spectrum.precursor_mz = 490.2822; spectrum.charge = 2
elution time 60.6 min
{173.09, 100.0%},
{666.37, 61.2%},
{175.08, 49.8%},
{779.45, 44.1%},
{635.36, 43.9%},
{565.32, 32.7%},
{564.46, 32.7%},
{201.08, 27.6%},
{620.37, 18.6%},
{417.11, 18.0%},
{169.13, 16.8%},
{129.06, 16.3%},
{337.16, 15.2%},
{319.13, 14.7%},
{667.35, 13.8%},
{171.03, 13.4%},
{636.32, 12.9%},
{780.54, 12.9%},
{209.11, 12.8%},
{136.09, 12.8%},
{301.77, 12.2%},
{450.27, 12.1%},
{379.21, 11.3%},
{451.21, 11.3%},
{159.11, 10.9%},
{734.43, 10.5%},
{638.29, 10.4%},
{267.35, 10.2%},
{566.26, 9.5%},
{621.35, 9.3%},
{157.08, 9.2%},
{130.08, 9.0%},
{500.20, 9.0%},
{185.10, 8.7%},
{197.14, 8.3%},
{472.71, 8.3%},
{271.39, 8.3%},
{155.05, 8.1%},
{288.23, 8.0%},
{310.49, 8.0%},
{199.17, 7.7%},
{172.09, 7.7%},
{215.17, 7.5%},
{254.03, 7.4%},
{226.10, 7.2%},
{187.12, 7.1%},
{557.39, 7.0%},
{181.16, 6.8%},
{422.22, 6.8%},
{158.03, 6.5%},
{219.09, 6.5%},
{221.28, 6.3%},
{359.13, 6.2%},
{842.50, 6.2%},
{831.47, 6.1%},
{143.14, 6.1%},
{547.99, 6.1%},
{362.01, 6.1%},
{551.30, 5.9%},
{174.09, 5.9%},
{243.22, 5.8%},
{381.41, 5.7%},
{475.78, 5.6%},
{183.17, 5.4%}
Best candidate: SLITNYLR (0.99)
Mods: none | Formula: C44H74N12O13 | Backbone bonds with an ion: 6 of 7 | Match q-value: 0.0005 | From protein: Polyketide synthase (pks, Q3L885) | Protein positions: 1465-1472 | Stretches of unproven order: S1-L2
Fragment matches:
| m/z | ion |
|---|---|
| 173.09 | a2 |
| 666.37 | y5 |
| 175.08 | y1 |
| 779.45 | y6 |
| 565.32 | y4 |
| 201.08 | b2 |
| 667.35 | y5 isotope |
| 780.54 | y6 isotope |
| 136.09 | imm Y |
| 451.21 | y3 |
| 566.26 | y4 isotope |
| 157.08 | y1-H2O |
| 288.23 | y2 |
| 183.17 | b2-H2O |

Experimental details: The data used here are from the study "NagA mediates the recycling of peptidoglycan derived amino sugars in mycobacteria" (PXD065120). This one is from Mycolicibacterium smegmatis. Experimental condition: material: whole cells; medium: Middlebrook 7H9; time: mid-exponential phase (OD600 0.8); genotype: wild type. Peptides were generated by digestion with trypsin. Which instrument? Orbitrap Fusion. Fragment m/z values are accurate only to about 0.5.